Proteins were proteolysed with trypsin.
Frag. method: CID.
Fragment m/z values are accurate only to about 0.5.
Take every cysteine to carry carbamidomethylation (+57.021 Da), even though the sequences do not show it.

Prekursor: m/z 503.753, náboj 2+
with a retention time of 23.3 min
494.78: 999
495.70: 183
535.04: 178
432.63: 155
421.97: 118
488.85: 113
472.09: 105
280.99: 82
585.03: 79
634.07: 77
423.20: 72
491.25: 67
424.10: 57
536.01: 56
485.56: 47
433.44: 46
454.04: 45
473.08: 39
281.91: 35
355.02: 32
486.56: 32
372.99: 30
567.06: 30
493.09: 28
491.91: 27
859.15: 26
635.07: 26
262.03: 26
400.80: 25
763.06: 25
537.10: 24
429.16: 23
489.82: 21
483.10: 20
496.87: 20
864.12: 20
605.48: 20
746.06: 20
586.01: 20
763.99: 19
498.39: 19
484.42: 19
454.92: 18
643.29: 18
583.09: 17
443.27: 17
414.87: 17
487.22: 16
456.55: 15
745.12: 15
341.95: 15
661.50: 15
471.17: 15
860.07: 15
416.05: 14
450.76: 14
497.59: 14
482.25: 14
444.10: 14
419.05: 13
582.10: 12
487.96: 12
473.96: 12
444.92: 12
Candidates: {"AATEVICSR": 0.99}
Bonds covered: 5 of 8; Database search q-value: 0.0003
Fragment matches:
262.03	y2
355.02	b4-H2O
372.99	b4
421.97	y3
432.63	y7(2+)
454.04	b5-H2O
454.92	b5-H2O 13C
472.09	b5
473.08	b5 13C
494.78	prec-H2O(2+)
535.04	y4
536.01	y4 13C
567.06	b6-H2O
585.03	b6
586.01	b6 13C
634.07	y5
635.07	y5 13C